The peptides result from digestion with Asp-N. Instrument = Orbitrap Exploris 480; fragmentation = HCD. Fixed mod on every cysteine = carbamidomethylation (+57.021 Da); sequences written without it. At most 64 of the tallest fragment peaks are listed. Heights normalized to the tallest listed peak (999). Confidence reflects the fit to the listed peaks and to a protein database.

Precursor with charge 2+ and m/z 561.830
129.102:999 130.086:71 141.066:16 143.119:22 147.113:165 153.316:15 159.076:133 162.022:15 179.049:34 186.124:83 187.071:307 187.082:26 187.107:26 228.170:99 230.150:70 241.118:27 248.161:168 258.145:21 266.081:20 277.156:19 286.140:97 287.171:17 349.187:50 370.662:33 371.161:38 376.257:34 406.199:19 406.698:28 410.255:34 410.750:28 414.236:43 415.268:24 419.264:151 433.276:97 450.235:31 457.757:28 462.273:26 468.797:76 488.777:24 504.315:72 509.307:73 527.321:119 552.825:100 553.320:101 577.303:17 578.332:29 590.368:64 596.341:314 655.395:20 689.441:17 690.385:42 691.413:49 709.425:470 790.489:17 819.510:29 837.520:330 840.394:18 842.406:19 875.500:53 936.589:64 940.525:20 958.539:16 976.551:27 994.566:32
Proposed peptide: DAVKIYGKTK
Confidence: 99%
Elemental formula: C51H87N13O15
Matched intensity: 89%
Backbone bonds with an ion: 9 of 9
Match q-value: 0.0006
Neutral mass: 1121.645 Da
Cleavage: one end was not made by the enzyme
Stretches of unproven order: none
Peak assignments: 129.102 y1-H2O, 130.086 y1-NH3, 147.113 y1, 159.076 a2, 186.124 int(GK), 187.071 b2, 228.170 int(VK), 230.150 y2-H2O, 248.161 y2, 258.145 a3, 277.156 int(IY), 286.140 b3, 287.171 int(GKT), 349.187 int(YGK), 376.257 y3, 410.255 y7-H2O 2+, 410.750 y7-NH3 2+, 414.236 b4, 415.268 y4-H2O, 419.264 y7 2+, 433.276 y4, 450.235 int(YGKT), 462.273 int(KIYG), 468.797 y8 2+, 488.777 b9 2+, 504.315 y9 2+, 509.307 b5-H2O, 527.321 b5, 552.825 p-H2O 2+, 553.320 p-NH3 2+, 578.332 y5-H2O, 596.341 y5, 690.385 b6, 691.413 y6-H2O, 709.425 y6, 819.510 y7-H2O, 837.520 y7, 875.500 b8, 936.589 y8, 958.539 b9-H2O, 976.551 b9